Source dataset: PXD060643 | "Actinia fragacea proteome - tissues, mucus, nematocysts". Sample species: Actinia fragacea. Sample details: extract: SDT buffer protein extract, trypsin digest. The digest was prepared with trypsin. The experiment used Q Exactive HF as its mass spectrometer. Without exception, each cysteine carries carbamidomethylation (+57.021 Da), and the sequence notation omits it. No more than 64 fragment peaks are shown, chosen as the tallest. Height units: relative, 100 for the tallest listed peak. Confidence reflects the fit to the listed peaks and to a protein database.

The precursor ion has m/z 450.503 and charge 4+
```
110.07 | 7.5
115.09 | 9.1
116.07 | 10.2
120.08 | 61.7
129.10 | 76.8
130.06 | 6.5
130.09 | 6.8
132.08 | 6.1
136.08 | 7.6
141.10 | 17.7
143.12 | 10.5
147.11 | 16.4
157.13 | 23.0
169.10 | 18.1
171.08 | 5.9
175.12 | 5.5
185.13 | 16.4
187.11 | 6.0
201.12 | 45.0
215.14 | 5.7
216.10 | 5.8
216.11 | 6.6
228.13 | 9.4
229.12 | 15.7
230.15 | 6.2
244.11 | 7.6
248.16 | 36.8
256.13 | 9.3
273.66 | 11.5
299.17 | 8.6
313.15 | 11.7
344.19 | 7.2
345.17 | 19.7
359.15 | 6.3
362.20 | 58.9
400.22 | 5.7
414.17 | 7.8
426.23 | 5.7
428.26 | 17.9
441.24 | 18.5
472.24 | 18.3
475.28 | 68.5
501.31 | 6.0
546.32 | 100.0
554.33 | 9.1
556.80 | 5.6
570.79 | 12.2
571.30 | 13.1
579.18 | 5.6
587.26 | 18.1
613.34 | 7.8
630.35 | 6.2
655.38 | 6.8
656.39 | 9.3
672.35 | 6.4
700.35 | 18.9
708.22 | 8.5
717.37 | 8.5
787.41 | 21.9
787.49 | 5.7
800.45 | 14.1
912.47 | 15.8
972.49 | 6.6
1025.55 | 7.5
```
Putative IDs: {"DLKDDIKPASGLALNTK": 0.99}
Modifications: none
Monoisotopic mass: 1797.9836 Da
Matched intensity: 68%
Bond coverage: 10 of 16
Order not fixed by the main ion series: D1-L2, K3-D4, K7-G11
Fragment assignments: [(546.32, "y5"), (129.10, "y1-H2O"), (475.28, "y4"), (362.20, "y3"), (201.12, "a2"), (248.16, "y2"), (157.13, "internal-LA-CO"), (345.17, "y3-NH3"), (700.35, "b6"), (472.24, "b4"), (587.26, "b5"), (169.10, "internal-PA"), (141.10, "internal-PA-CO"), (147.11, "y1"), (185.13, "internal-LA"), (229.12, "b2"), (571.30, "b11^2+ 13C"), (570.79, "b11^2+"), (313.15, "internal-PASG"), (273.66, "y5^2+"), (116.07, "y2-NH3^2+"), (228.13, "internal-LN"), (256.13, "internal-PAS"), (299.17, "internal-ALN"), (344.19, "y3-H2O"), (130.09, "y1-NH3"), (672.35, "a6"), (359.15, "internal-KDD"), (230.15, "y2-H2O"), (216.10, "internal-NT"), (426.23, "internal-PASGL"), (400.22, "internal-ALNT")]